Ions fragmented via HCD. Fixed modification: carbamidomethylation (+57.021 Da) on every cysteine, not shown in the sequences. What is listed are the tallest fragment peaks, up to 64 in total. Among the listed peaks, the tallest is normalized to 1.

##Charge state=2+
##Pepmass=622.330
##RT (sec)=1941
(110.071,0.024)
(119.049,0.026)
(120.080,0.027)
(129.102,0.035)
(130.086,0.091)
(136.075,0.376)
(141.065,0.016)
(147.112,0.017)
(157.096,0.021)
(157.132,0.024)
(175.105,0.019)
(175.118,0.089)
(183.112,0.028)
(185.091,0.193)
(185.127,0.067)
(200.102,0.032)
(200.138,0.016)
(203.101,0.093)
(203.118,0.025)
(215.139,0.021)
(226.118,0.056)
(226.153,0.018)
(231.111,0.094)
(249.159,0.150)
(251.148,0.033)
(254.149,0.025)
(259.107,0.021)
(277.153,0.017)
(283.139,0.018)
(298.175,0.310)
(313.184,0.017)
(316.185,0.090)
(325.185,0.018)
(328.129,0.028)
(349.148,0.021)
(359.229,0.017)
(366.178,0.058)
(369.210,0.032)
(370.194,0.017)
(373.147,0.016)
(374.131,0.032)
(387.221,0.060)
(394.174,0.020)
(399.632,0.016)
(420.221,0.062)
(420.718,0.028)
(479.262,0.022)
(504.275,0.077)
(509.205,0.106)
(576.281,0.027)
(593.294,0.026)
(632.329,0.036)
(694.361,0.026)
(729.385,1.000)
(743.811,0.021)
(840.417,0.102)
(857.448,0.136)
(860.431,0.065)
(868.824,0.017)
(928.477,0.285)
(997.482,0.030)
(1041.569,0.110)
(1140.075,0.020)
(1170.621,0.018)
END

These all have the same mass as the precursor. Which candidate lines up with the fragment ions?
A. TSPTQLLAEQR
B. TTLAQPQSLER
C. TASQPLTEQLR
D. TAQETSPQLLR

Selected: B, TTLAQPQSLER. In terms of matched b and y ions, the counts are 1 for A, 10 for B, 1 for C and 1 for D.

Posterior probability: 99%
Fragment assignments: [(729.385, "y6"), (298.175, "b3-H2O"), (928.477, "y8"), (185.091, "b2-H2O"), (857.448, "y7"), (1041.569, "y9"), (840.417, "y7-NH3"), (203.101, "b2"), (316.185, "b3"), (175.118, "y1"), (504.275, "y4"), (185.127, "internal-LA"), (420.221, "y7-H2O^2"), (387.221, "b4"), (226.118, "internal-QP"), (632.329, "y5"), (200.102, "internal-AQ"), (369.210, "b4-H2O"), (420.718, "y7-NH3^2"), (157.132, "internal-LA-CO"), (215.139, "internal-TL"), (175.105, "a2"), (313.184, "internal-LAQ"), (359.229, "a4")]